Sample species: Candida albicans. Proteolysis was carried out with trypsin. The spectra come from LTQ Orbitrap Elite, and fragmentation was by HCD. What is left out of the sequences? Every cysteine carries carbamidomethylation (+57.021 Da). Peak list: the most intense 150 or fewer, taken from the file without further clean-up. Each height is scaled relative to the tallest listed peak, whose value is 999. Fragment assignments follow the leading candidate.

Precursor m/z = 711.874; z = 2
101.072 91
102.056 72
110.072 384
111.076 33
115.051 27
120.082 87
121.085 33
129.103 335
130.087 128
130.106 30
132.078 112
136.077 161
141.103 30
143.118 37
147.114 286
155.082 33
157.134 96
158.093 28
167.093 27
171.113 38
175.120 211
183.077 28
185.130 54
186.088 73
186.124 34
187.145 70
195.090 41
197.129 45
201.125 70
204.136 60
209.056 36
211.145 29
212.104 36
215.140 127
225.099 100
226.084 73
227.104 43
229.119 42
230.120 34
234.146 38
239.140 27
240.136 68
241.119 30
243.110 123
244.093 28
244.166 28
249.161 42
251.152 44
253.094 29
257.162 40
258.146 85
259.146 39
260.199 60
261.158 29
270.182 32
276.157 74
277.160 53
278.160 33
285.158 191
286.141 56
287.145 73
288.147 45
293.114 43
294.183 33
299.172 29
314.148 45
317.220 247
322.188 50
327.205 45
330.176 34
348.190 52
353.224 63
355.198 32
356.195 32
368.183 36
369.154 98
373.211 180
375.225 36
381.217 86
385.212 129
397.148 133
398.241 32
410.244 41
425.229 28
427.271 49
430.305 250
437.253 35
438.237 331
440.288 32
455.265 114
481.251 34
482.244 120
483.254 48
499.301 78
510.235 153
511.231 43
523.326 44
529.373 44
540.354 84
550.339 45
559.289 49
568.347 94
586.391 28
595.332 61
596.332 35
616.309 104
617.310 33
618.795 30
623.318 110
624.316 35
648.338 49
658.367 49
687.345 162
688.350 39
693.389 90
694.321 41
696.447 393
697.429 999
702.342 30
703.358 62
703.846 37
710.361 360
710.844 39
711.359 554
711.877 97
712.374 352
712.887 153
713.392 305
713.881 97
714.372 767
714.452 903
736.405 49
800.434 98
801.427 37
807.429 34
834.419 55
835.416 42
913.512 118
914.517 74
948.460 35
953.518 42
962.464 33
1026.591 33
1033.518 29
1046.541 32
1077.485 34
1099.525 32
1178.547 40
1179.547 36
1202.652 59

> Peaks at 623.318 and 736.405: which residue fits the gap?
Between the peaks lies a gap of 113.087, matching leucine or isoleucine (L/I), for which the residue mass is 113.084.

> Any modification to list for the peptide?
No, there is none to report.

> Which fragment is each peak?
ion	m/z
y1	147.11
y2	204.14
y4	348.19
y6	559.29
y7	616.31
y8	687.35
y9	800.43
y10	913.51
y11	1026.59
b4	397.15
b5	510.24
b6	623.32
b7	736.41
y1-18	129.10
y1-17	130.09
y2-18	186.12
y4-18	330.18
a4	369.15
p-17^2	703.36
p^2	711.88
imm H	110.07
imm H M+1	111.08
y1-18 M+1	130.11
y7 M+1	617.31
b6 M+1	624.32
y8 M+1	688.35
y10 M+1	914.52

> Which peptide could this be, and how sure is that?
SGDHLLIAGPNGSGK, very high